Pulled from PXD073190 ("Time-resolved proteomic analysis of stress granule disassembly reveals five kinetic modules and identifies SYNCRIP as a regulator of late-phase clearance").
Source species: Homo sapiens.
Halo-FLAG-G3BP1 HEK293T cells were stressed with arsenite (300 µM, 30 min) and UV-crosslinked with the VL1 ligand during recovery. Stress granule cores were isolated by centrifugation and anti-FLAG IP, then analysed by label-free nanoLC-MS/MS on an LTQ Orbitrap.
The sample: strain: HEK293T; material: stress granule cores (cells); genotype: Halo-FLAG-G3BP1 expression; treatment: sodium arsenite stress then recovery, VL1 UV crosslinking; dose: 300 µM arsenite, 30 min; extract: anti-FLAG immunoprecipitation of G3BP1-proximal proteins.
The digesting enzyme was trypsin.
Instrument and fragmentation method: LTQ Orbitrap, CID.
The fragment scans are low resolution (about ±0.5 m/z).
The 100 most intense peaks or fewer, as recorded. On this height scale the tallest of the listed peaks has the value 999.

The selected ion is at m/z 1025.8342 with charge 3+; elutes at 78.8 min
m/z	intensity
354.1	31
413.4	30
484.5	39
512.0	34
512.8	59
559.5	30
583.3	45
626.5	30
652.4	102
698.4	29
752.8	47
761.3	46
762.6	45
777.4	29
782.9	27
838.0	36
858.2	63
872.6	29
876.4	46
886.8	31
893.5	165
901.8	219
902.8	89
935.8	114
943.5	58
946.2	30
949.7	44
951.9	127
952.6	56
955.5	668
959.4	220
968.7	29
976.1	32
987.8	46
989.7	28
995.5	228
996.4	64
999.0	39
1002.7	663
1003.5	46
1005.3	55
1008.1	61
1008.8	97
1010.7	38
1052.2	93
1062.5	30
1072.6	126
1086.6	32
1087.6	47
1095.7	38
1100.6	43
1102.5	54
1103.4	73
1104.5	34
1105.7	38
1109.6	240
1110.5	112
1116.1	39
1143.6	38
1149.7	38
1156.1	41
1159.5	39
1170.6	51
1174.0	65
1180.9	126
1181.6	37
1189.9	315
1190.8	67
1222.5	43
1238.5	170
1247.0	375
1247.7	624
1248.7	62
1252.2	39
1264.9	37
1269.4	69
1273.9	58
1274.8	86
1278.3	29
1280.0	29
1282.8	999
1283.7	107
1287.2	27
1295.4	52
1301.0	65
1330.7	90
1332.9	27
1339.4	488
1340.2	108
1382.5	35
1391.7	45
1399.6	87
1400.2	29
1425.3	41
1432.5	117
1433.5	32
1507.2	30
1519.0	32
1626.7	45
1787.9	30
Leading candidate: VLWLADC(cam)DVSDSSC(pam)SSLAATLLANHSLR 60%
Assigned peaks: 583.3 -> b5 | 626.5 -> y5 | 698.4 -> b6 | 901.8 -> y17(2+) | 955.5 -> b17(2+) or y26(3+) | 959.4 -> y18(2+) | 1002.7 -> y19(2+) | 1052.2 -> y20(2+) | 1072.6 -> b9 | 1095.7 -> y10 | 1109.6 -> y21(2+) | 1149.7 -> y11-NH3 | 1159.5 -> b10 | 1189.9 -> y22(2+) or b22(2+) | 1238.5 -> y23-H2O(2+) or y23-NH3(2+) | 1247.0 -> y23(2+) | 1282.8 -> y24(2+) or b24(2+) | 1339.4 -> y25(2+) | 1432.5 -> y26(2+)